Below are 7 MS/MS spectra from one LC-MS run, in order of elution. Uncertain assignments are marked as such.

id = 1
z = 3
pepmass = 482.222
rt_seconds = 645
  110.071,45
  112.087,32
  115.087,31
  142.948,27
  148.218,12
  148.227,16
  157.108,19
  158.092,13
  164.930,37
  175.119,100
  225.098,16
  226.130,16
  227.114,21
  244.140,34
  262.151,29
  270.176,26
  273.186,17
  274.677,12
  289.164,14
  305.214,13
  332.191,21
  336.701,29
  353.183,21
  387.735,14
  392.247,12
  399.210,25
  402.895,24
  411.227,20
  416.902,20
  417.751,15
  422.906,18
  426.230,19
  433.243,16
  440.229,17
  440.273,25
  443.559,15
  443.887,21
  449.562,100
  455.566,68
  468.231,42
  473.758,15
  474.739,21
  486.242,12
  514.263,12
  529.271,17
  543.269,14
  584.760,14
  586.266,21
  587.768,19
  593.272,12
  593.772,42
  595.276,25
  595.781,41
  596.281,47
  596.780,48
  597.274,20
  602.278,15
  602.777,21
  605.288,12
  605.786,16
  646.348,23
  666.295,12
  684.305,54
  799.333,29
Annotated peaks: 175.119 (y1) | 262.151 (y2) | 399.210 (y3) | 392.247 (b1) | 274.677 (b2²⁺) | 332.191 (b3²⁺) | 440.229 (b5²⁺) | 157.108 (y1-H2O) | 158.092 (y1-NH3) | 244.140 (y2-H2O) | 468.231 (y4-H3PO4) | 597.274 (y5-H3PO4) | 684.305 (y6-H3PO4) | 799.333 (y7-H3PO4) | 646.348 (b3-NH3) | 474.739 (b6-H3PO4²⁺) | 543.269 (b7-H3PO4²⁺) | 449.562 (precursor-H3PO4³⁺) | 110.071 (imm(H)) | 112.087 (imm(R-NH3)) | 305.214 (intact tag)
Candidate sequences:
#1 [+304.2071]-SRDSES[+79.9663]HSR 95%

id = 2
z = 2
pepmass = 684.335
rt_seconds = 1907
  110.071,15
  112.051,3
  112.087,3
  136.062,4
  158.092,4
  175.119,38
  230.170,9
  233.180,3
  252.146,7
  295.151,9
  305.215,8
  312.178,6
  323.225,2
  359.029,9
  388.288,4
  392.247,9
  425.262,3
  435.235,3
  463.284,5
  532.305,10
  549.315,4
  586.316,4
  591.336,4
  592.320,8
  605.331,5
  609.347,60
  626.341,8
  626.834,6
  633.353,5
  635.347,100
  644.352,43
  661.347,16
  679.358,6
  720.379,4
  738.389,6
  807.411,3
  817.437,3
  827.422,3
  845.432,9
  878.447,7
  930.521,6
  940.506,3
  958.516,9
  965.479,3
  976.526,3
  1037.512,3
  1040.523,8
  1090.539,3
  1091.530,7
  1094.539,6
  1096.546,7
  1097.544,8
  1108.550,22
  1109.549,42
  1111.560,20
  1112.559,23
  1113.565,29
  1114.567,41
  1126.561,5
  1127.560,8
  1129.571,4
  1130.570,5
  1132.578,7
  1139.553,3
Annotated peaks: 175.119 (y1) | 312.178 (y2) | 425.262 (y3) | 609.347 (y5) | 738.389 (y6) | 392.247 (b1) | 463.284 (b2) | 158.092 (y1-NH3) | 295.151 (y2-NH3) | 591.336 (y5-H2O) | 592.320 (y5-NH3) | 720.379 (y6-H2O) | 807.411 (y7-H3PO4) | 878.447 (y8-H3PO4) | 532.305 (b3-H3PO4) | 661.347 (b4-H3PO4) | 845.432 (b6-H3PO4) | 958.516 (b7-H3PO4) | 635.347 (precursor-H3PO4²⁺) | 435.235 (int PSLH) | 110.071 (imm(H)) | 112.087 (imm(R-NH3)) | 305.215 (intact tag)
Candidate sequences:
#1 [+304.2071]-SAS[+79.9663]EPSLHR 99%

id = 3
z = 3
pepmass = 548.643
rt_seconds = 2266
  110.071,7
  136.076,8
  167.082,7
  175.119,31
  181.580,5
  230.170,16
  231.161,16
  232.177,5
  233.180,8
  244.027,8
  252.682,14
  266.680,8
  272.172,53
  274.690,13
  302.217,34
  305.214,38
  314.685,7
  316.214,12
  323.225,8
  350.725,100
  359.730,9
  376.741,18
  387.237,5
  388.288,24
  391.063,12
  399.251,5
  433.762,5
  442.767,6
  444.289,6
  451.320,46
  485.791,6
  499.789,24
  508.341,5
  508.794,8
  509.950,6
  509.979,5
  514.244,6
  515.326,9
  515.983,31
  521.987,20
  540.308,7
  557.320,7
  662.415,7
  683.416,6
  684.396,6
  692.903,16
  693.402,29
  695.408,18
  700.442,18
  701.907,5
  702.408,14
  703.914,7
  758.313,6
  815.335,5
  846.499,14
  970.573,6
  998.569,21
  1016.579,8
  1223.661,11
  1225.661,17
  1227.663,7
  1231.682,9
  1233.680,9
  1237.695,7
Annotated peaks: 451.320 (y1) | 274.690 (y2²⁺) | 662.415 (y3) | 846.499 (y5) | 231.161 (b1²⁺) | 266.680 (b2²⁺) | 316.214 (b3²⁺) | 515.326 (b2-NH3) | 700.442 (b4-H3PO4) | 350.725 (b4-H3PO4²⁺) | 399.251 (b5-H3PO4²⁺) | 442.767 (b6-H3PO4²⁺) | 998.569 (b7-H3PO4) | 499.789 (b7-H3PO4²⁺) | 515.983 (precursor-H3PO4³⁺) | 305.214 (intact tag)
Candidate sequences:
#1 [+304.2071]-RAVS[+79.9663]PSNPK[+304.2071] 99%

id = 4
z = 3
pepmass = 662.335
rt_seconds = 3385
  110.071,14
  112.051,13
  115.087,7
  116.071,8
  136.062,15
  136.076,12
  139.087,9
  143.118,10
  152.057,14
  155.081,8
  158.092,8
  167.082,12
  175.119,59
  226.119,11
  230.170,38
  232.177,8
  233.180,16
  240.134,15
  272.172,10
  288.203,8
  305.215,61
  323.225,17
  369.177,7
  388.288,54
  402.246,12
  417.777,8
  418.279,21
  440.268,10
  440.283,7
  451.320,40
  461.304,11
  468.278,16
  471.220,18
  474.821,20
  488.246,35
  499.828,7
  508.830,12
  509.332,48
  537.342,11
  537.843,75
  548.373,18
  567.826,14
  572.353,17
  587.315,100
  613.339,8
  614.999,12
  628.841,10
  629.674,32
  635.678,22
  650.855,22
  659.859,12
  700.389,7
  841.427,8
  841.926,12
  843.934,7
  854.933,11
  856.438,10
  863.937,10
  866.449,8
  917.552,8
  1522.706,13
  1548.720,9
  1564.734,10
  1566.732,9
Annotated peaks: 175.119 (y1) | 488.246 (y4) | 587.315 (y5) | 567.826 (y7²⁺) | 468.278 (b1) | 841.427 (b9²⁺) | 158.092 (y1-NH3) | 471.220 (y4-NH3) | 650.855 (b6-H3PO4²⁺) | 700.389 (b7-H3PO4²⁺) | 440.283 (a1) | 629.674 (precursor-H3PO4³⁺) | 136.076 (imm(Y)) | 305.215 (intact tag) | 841.926 (b9²⁺+i)
Candidate sequences:
#1 [+304.2071]-YTS[+79.9663]DK[+304.2071]DVPSER 70%
#2 [+304.2071]-YT[+79.9663]SDK[+304.2071]DVPSER 25%

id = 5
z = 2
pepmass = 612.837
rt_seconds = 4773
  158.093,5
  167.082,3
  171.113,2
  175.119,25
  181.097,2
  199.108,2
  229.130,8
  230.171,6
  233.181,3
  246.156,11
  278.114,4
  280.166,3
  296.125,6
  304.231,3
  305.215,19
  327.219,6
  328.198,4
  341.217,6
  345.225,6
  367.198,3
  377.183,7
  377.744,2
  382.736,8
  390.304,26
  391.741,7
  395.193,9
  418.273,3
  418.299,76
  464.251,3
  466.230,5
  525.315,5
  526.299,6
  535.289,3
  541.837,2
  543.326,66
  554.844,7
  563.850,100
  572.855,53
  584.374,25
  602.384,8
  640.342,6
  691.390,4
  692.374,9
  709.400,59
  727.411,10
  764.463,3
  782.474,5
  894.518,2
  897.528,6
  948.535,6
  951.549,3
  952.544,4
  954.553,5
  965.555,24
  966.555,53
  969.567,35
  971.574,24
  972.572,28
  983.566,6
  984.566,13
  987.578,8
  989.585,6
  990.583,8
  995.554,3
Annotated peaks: 175.119 (y1) | 246.156 (y2) | 345.225 (y3) | 543.326 (y5) | 418.299 (b1) | 158.093 (y1-NH3) | 229.130 (y2-NH3) | 328.198 (y3-NH3) | 525.315 (y5-H2O) | 526.299 (y5-NH3) | 709.400 (y7-H3PO4) | 584.374 (b3-H3PO4) | 782.474 (b5-H3PO4) | 390.304 (a1) | 563.850 (precursor-H3PO4²⁺) | 171.113 (int VA) | 181.097 (int PT-H2O) | 199.108 (int PT) | 305.215 (intact tag)
Candidate sequences:
#1 [+304.2071]-LPS[+79.9663]PTVAR 99%

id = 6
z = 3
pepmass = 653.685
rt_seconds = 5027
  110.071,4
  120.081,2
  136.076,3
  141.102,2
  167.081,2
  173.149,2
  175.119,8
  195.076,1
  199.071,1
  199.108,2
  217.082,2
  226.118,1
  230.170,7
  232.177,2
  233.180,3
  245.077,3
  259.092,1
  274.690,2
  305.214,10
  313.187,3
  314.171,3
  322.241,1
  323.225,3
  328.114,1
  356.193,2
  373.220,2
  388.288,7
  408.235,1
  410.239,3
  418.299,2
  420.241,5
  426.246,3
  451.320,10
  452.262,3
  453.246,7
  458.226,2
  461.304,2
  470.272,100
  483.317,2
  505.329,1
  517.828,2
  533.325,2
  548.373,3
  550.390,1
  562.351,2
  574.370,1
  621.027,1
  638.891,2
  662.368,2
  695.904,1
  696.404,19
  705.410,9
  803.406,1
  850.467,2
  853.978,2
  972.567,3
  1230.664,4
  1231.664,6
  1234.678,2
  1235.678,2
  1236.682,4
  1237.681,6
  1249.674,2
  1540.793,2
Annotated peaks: 175.119 (y1) | 373.220 (y3) | 470.272 (y4) | 420.241 (b1) | 533.325 (b2) | 483.317 (b3²⁺) | 356.193 (y3-NH3) | 452.262 (y4-H2O) | 453.246 (y4-NH3) | 517.828 (b4-H3PO4²⁺) | 574.370 (b5-H3PO4²⁺) | 638.891 (b6-H3PO4²⁺) | 696.404 (b7-H3PO4²⁺) | 505.329 (a2) | 621.027 (precursor-H3PO4³⁺) | 199.108 (int PT) | 217.082 (int ED-CO) | 245.077 (int ED) | 305.214 (intact tag)
Candidate sequences:
#1 [+304.2071]-DLK[+304.2071]S[+79.9663]LEDPPTR 99%

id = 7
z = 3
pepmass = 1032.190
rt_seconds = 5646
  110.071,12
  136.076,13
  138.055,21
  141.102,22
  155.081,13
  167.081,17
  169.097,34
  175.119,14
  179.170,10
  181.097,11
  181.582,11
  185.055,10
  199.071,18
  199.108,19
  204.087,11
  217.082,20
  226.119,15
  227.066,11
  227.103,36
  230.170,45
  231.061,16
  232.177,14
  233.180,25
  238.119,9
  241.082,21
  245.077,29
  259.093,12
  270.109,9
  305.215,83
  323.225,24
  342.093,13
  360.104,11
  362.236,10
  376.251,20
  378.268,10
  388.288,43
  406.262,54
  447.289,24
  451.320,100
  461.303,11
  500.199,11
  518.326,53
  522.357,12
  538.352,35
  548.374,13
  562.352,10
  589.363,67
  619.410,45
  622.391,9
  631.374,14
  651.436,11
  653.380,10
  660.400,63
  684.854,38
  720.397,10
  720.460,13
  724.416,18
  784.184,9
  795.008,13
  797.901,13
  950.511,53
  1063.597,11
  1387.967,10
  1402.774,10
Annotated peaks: 451.320 (y1) | 538.352 (y2) | 653.380 (y3) | 724.416 (y4) | 950.511 (y6) | 1063.597 (y7) | 1402.774 (y10) | 406.262 (b1) | 631.374 (b3) | 684.854 (b10-H3PO4²⁺) | 797.901 (b12-H3PO4²⁺) | 378.268 (a1) | 500.199 (int PEADS) | 305.215 (intact tag)
Candidate sequences:
#1 [+304.2071]-TPQPC[+57.0215]SRPAS[+79.9663]PEPELLPEADSK[+304.2071] 70%
#2 [+304.2071]-TPQPC[+57.0215]S[+79.9663]RPASPEPELLPEADSK[+304.2071] 20%

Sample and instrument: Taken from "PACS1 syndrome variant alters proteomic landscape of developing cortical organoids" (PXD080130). The sample was sourced from Homo sapiens. The peptides come from proteins digested with trypsin. Fragment spectra were generated by HCD and measured on Orbitrap Fusion Lumos.